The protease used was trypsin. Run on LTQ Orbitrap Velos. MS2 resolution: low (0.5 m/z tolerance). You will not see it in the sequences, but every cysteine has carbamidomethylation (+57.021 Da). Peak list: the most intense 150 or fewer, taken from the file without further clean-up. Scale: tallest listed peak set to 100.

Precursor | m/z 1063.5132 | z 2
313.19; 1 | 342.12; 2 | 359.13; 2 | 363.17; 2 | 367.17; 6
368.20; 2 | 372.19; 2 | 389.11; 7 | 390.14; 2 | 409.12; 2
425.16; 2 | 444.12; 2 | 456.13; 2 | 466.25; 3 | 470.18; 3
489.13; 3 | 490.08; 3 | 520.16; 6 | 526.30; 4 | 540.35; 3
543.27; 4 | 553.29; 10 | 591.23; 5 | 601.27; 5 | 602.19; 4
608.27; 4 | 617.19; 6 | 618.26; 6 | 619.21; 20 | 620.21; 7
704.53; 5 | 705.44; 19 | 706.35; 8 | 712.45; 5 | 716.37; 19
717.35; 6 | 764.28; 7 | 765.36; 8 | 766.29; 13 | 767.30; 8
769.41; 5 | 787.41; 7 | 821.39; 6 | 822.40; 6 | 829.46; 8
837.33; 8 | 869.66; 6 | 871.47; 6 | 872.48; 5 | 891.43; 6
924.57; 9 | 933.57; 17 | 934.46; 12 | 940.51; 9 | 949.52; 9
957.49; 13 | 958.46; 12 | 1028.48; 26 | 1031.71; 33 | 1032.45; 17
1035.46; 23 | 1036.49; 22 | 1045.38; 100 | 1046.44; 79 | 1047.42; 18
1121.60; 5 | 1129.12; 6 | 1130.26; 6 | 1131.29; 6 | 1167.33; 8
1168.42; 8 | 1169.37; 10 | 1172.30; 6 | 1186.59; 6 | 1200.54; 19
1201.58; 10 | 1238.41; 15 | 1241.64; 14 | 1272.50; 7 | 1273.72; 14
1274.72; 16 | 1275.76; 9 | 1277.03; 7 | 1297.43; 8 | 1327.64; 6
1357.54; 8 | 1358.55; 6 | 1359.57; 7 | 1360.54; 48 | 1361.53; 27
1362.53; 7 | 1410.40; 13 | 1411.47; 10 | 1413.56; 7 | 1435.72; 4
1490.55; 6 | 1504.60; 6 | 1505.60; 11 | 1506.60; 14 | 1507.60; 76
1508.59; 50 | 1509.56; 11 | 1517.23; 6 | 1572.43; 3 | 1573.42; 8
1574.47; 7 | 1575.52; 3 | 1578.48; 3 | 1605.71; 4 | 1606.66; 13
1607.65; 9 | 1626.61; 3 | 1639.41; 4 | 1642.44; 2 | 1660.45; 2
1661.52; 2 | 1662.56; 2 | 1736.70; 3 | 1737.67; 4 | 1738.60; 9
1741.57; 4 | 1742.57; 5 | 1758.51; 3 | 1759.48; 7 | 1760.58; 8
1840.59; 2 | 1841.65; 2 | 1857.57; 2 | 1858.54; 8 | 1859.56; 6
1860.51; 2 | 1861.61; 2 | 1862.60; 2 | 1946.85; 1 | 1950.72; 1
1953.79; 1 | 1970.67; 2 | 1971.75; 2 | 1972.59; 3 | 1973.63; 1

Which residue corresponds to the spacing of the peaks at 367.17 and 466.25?
The residue mass of valine (V) is 99.07, which matches the gap of 99.08.

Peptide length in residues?
Residues: 17.

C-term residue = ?
Lysine (K)

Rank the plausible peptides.
* MEQMVFCQDQIYSVVLK(+8) (0.99)

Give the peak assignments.
367.17 y(3), 466.25 y(4), 553.29 y(5), 716.37 y(6), 829.46 y(7), 957.49 y(8), 1200.54 y(10), 1360.54 y(11), 1507.60 y(12), 1606.66 y(13), 1737.67 y(14), 933.57 y(15) 2+, 389.11 b(3), 520.16 b(4), 619.21 b(5), 766.29 b(6), 1169.37 b(9), 1297.43 b(10), 1410.40 b(11), 1573.42 b(12), 940.51 y(8)-NH3, 1490.55 y(12)-NH3, 924.57 y(15)-H2O 2+, 1642.44 b(13)-H2O, 1741.57 b(14)-H2O, 1742.57 b(14)-NH3, 1953.79 b(16)-H2O, 591.23 a(5), 368.20 y(3) M+1, 390.14 b(3) M+1, 620.21 b(5) M+1, 717.35 y(6) M+1, 767.30 b(6) M+1, 1201.58 y(10) M+1, 1361.53 y(11) M+1, 1411.47 b(11) M+1, 1508.59 y(12) M+1, 1574.47 b(12) M+1, 1607.65 y(13) M+1

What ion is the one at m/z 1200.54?
Ion y(10) is the peak at m/z 1200.54: the last 10 residues (QDQIYSVVLK), charge 1+.

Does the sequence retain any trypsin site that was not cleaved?
No.

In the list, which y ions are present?
y3, y4, y5, y6, y7, y8, y10, y11, y12, y13, y14 and y15.

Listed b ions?
b3, b4, b5, b6, b9, b10, b11 and b12.